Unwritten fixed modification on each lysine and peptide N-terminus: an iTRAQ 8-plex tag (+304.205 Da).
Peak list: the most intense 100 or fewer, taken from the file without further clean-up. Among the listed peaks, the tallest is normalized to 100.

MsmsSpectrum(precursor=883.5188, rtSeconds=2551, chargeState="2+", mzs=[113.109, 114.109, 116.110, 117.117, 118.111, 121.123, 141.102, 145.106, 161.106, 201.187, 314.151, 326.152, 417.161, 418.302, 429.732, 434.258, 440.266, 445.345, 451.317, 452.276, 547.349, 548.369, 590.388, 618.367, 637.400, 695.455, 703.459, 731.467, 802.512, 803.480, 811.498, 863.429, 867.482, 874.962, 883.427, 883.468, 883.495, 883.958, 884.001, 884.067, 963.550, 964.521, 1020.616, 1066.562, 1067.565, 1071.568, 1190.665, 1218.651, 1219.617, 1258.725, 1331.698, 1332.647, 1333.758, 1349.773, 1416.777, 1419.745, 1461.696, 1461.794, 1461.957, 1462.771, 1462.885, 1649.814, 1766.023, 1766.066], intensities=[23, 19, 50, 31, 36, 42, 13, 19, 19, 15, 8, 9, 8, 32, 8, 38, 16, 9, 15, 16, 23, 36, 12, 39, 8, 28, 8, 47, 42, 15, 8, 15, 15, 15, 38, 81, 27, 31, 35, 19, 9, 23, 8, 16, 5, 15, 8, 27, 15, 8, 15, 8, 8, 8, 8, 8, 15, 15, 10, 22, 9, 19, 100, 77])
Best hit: LAELAPGDFPK [very strong]
Chemical formula: C68[13C]14H132N18[15N]2O22
Precursor error: -0.3 ppm
Cleavages seen: 8 of 10
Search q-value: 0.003
Neutral mass: 1765.023 Da
Residues the ladder does not order: A2-E3, G7-D8
Matched peaks:
113.109 reporter
114.109 reporter
116.110 reporter
117.117 reporter
118.111 reporter
418.302 b1
434.258 y5++
451.317 y1
548.369 y2
590.388 a3
618.367 b3
695.455 y3
703.459 a4
731.467 b4
802.512 b5
867.482 y5
964.521 y6
1071.568 b8
1190.665 a9
1218.651 b9
1331.698 y10-NH3
1766.023 prec

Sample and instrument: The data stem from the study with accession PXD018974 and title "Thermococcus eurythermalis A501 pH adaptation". Biological source: Thermococcus eurythermalis. The protease here was trypsin. What were the spectra measured on? TripleTOF 5600.